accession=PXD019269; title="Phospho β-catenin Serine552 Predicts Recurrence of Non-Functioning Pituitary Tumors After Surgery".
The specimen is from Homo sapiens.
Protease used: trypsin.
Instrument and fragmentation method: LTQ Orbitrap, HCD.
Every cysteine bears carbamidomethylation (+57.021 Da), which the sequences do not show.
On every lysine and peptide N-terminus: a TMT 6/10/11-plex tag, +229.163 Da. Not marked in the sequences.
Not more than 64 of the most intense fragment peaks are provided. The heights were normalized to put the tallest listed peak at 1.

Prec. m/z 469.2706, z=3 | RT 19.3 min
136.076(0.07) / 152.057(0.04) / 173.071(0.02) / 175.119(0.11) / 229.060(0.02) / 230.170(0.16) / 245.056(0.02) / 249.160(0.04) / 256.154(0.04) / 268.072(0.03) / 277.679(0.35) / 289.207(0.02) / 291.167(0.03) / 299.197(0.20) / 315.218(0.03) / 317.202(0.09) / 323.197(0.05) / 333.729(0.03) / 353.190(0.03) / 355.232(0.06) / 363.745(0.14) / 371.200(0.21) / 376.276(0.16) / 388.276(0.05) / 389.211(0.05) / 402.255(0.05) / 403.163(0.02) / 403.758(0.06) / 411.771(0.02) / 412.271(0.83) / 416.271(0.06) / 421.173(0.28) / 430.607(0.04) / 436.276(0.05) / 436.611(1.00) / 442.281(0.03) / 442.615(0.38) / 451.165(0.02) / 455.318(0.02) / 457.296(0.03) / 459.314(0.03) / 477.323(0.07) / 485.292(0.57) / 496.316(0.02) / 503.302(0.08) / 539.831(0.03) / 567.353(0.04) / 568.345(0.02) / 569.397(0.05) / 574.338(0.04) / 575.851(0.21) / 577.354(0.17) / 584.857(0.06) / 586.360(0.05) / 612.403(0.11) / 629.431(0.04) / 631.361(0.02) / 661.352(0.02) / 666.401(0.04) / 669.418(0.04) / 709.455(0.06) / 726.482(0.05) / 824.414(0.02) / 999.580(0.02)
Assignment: SVS(+79.97)PPPKR
Match confidence: 99%
PTMs: phosphorylation on S3
Calculated mass: 1404.7896 Da
Bonds covered: 6 of 7
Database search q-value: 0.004
From protein: Serine/arginine-rich splicing factor 6 (SRSF6, Q13247)
Residues whose order the peaks leave open: P6-K7
Fragment matches: y1 = 175.119; intact tag = 230.170; a1 = 289.207; y3^2+ = 315.218; b1 = 317.202; y4-NH3^2+ = 355.232; y4^2+ = 363.745; a2 = 388.276; y5-NH3^2+ = 403.758; y5^2+ = 412.271; b2 = 416.271; parent-H3PO4^3+ = 436.611; internal-PK = 455.318; b3-H3PO4 = 485.292; y7-H3PO4^2+ = 496.316; b7-H3PO4^2+ = 567.353; y3-NH3 = 612.403; y3 = 629.431; y4-NH3 = 709.455; y4 = 726.482